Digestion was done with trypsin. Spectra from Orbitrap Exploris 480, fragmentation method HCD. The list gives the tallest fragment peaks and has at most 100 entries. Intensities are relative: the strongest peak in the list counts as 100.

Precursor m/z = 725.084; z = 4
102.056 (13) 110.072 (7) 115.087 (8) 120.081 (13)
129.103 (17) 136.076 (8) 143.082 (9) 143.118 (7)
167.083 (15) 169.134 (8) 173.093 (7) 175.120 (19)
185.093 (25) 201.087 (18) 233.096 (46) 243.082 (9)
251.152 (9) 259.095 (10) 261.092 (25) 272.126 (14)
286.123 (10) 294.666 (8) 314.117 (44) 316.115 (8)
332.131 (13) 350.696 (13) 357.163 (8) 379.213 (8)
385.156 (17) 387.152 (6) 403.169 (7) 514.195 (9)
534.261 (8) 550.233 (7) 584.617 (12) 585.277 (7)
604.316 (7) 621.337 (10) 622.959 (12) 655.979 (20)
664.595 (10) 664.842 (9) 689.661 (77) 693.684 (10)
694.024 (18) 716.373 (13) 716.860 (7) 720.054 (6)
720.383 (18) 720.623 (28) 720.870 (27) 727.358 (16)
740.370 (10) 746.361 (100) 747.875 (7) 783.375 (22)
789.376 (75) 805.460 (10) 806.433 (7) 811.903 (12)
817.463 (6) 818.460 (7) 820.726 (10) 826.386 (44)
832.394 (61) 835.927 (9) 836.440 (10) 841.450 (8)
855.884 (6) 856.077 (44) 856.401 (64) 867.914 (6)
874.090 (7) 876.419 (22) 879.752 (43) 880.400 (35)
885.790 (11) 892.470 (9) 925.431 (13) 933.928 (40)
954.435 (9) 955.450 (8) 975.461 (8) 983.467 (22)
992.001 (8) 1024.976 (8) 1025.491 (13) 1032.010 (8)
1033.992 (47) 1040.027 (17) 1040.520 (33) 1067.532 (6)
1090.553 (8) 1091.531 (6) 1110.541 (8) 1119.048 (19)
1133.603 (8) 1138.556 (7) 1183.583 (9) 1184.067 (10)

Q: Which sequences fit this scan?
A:
1. EMAAEEGLTVDEEAFARAMEEQRER 0.99

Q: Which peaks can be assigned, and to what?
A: 175.120 [y1] | 294.666 [y4^2] | 811.903 [y13^2] | 876.419 [y14^2] | 584.617 [y14^3] | 933.928 [y15^2] | 622.959 [y15^3] | 983.467 [y16^2] | 655.979 [y16^3] | 1033.992 [y17^2] | 689.661 [y17^3] | 1090.553 [y18^2] | 727.358 [y18^3] | 1119.048 [y19^2] | 746.361 [y19^3] | 1183.583 [y20^2] | 789.376 [y20^3] | 832.394 [y21^3] | 856.077 [y22^3] | 879.752 [y23^3] | 261.092 [b2] | 332.131 [b3] | 403.169 [b4] | 925.431 [b17^2] | 867.914 [y14-17^2] | 1024.976 [y17-18^2] | 1025.491 [y17-17^2] | 1110.541 [y19-17^2] | 243.082 [b2-18] | 314.117 [b3-18] | 385.156 [b4-18] | 514.195 [b5-18] | 102.056 [a1] | 233.096 [a2] | 115.087 [int. AA-28] | 143.082 [int. AA] | 173.093 [int. AE-28] | 201.087 [int. AE] | 259.095 [int. EE] | 272.126 [int. AAE] | 316.115 [int. EEG] | 387.152 [int. EEQ] | 120.081 [Imm-F]